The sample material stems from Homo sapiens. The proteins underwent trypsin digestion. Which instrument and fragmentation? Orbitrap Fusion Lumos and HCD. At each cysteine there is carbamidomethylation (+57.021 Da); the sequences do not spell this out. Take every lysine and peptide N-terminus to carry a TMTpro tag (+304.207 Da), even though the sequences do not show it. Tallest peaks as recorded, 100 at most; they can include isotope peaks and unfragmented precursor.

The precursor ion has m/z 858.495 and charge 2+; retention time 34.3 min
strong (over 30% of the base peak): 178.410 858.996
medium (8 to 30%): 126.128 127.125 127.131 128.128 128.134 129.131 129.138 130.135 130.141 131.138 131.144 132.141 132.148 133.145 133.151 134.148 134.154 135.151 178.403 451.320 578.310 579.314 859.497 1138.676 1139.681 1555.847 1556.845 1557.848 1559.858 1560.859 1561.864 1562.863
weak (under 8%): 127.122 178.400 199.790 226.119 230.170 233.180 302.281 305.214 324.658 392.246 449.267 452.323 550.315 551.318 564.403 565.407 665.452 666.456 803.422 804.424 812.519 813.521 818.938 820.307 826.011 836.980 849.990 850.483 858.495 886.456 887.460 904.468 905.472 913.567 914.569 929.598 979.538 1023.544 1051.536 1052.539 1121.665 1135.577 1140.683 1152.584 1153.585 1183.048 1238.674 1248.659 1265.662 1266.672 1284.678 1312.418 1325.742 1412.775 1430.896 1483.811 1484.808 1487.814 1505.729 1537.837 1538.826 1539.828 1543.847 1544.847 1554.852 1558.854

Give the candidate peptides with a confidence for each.
- SGEPQTFTLK - 99%

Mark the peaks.
126.128 reporter ion, 127.122 reporter ion, 127.125 reporter ion, 127.131 reporter ion, 128.128 reporter ion, 128.134 reporter ion, 129.131 reporter ion, 129.138 reporter ion, 130.135 reporter ion, 130.141 reporter ion, 131.138 reporter ion, 131.144 reporter ion, 132.141 reporter ion, 132.148 reporter ion, 133.145 reporter ion, 133.151 reporter ion, 134.148 reporter ion, 134.154 reporter ion, 135.151 reporter ion, 305.214 intact tag, 392.246 b1, 449.267 b2, 451.320 y1, 452.323 y1 M+1, 550.315 a3, 551.318 a3 M+1, 564.403 y2, 565.407 y2 M+1, 578.310 b3, 579.314 b3 M+1, 665.452 y3, 666.456 y3 M+1, 803.422 b5, 804.424 b5 M+1, 812.519 y4, 858.495 prec++, 886.456 b6-H2O, 887.460 b6-H2O M+1, 904.468 b6, 905.472 b6 M+1, 913.567 y5, 1023.544 a7, 1051.536 b7, 1138.676 y7, 1152.584 b8, 1265.662 b9

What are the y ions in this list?
y1, y2, y3, y4, y5 and y7.